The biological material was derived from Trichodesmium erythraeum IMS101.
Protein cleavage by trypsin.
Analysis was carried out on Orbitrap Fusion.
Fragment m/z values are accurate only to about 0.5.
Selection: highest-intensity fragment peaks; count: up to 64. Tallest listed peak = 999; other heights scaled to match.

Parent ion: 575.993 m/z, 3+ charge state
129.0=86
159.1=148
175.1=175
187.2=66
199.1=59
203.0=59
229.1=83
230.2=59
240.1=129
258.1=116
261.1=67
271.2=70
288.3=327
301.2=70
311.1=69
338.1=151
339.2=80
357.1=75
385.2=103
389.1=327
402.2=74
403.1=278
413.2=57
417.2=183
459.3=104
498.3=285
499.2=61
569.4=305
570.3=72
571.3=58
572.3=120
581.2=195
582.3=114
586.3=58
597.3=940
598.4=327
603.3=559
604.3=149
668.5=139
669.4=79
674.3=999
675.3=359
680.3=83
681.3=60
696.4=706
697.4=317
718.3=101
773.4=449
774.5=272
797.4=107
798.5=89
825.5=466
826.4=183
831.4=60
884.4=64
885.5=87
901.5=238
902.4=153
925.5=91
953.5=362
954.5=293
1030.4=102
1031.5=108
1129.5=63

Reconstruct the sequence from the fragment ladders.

In neutral form, the 3+ precursor at m/z 575.993 has a mass of 1724.957 Da.

y ions read from the C-terminal end; the starting point is water plus a proton (19.018):
y1 175.1: +156.1 = R
y2 288.3: +113.2 = L/I
y3 417.2: +128.9 = E
y4 603.3: +186.1 = W
y5 674.3: +71.0 = A
y6 773.4: +99.1 = V
y7 901.5: +128.1 = K/Q
y8 1030.4: +128.9 = E
y9 1129.5: +99.1 = V
Subtracting the last y ion from MH+: 596.5 = unidentified residues

The b ions, taken from the N-terminus, build up from a proton (1.007):
b? 385.2: +384.2 = unidentified residues
b? 498.3: +113.1 = L/I
b? 597.3: +99.0 = V
b? 696.4: +99.1 = V
b? 825.5: +129.1 = E
b? 953.5: +128.0 = K/Q

So far the sequence reads [384.2 Da]LVVE(K/Q)VAWELR, with masses in place of the unread parts. L is written for L/I.

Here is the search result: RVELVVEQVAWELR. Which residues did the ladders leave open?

384.2 = RVE (calculated 384.212)
Its calculated mass is 1724.957 Da, and the precursor gives 1724.957.

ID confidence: 0.99
Assignments:
- immonium W, 159.1
- y1, 175.1
- y2-NH3, 271.2
- y2, 288.3
- a3, 357.1
- b3, 385.2
- b7^2, 413.2
- y3, 417.2
- b4, 498.3
- b4+i, 499.2
- y4-NH3, 586.3
- b5, 597.3
- b5+i, 598.4
- y4, 603.3
- y4+i, 604.3
- a6, 668.5
- y5, 674.3
- y5+i, 675.3
- b6, 696.4
- b6+i, 697.4
- y6, 773.4
- y6+i, 774.5
- b7, 825.5
- b7+i, 826.4
- y7-NH3, 884.4
- y7, 901.5
- y7+i, 902.4
- b8, 953.5
- y8, 1030.4
- y9, 1129.5